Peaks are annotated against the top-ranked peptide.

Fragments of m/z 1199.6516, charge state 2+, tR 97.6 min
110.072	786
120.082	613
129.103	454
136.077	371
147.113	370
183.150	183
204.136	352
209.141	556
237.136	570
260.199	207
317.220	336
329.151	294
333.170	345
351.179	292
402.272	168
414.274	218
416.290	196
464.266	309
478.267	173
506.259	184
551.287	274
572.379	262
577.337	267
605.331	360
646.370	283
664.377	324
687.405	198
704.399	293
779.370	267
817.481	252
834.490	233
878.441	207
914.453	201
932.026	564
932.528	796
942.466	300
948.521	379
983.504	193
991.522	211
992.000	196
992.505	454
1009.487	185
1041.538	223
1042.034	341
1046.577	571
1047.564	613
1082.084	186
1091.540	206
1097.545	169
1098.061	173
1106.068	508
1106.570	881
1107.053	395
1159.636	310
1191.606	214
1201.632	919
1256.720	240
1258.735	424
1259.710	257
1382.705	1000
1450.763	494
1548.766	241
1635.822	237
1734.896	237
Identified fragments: y1 +K = 147.113; y2 +G = 204.136; y3 +L = 317.220; y4 +V = 416.290; y6 +GV = 572.379; y7 +D = 687.405; y14 = 1450.763; y16 +AN = 1635.822; y17 +V = 1734.896; b2 +HV = 237.136; b3 +N = 351.179; b4 +L = 464.266; b5 +S = 551.287; b6 +I = 664.377; b8 +VA = 834.490; b9 +N = 948.521; b18(2+) = 942.466; b19(2+) +V = 992.000; b20(2+) +V = 1041.538; b21(2+) +L = 1098.061; y1-H2O = 129.103; b3-H2O = 333.170; b6-H2O = 646.370; b19-NH3(2+) = 983.504; a2 = 209.141; H immonium = 110.072; b19(2+) isotope = 992.505; b20(2+) isotope = 1042.034
Ranked matches: {"HVNLSIVANPSHLEAEDGVVLGK": "99%"}
Calculated mass: 2397.2652 Da
Precursor error: +9.8 ppm
Explained intensity: 42%
Bonds covered: 15 of 22
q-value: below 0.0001
Protein match: 2-oxoglutarate dehydrogenase, mitochondrial (KGD1, A0A1D8PJ26)
Species: Candida albicans
Observed mass: 2397.289 Da

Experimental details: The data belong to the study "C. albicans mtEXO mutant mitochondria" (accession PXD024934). Origin (species): Candida albicans. Protease used: trypsin. Precursors were fragmented using HCD; instrument: LTQ Orbitrap Elite.